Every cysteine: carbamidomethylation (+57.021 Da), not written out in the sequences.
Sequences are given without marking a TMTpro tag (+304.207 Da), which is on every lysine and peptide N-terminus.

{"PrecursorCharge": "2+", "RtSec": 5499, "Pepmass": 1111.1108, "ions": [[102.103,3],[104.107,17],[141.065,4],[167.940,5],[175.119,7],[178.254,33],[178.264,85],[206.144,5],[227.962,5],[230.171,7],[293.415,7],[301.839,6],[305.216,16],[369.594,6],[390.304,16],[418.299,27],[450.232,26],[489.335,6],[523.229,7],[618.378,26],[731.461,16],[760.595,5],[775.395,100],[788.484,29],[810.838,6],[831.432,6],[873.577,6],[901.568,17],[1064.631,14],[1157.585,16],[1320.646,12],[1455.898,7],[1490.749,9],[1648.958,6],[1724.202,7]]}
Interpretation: IAELGIYPAVDPLDSTSR (high)
Mods: only the fixed ones; Mass error: +4.9 ppm; Explained intensity: 60%; Bonds covered: 10 of 17; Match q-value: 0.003; Source protein: ATP synthase F(1) complex catalytic subunit beta, mitochondrial (Atp5f1b, P56480); Location: 389-406; Organism: Mus musculus; Termini: one end was not made by the enzyme; Order not shown by the fragments: P8-D11, P12-D14, S15-S17
Interpreted peaks: 775.40 y7 | 788.48 b5 | 418.30 b1 | 618.38 b3 | 450.23 y4 | 901.57 b6 | 1157.59 y11 | 390.30 a1 | 305.22 intact tag | 731.46 b4 | 1064.63 b7 | 1320.65 y12 | 1490.75 y14 | 175.12 y1 | 489.34 b2 | 873.58 a6

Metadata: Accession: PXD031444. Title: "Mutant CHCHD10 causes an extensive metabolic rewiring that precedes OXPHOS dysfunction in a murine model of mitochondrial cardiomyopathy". Sampled organism(s): Mus musculus. Recorded for this sample: material: heart. enzyme=trypsin. Note that the data were acquired on Orbitrap Fusion Lumos with HCD fragmentation.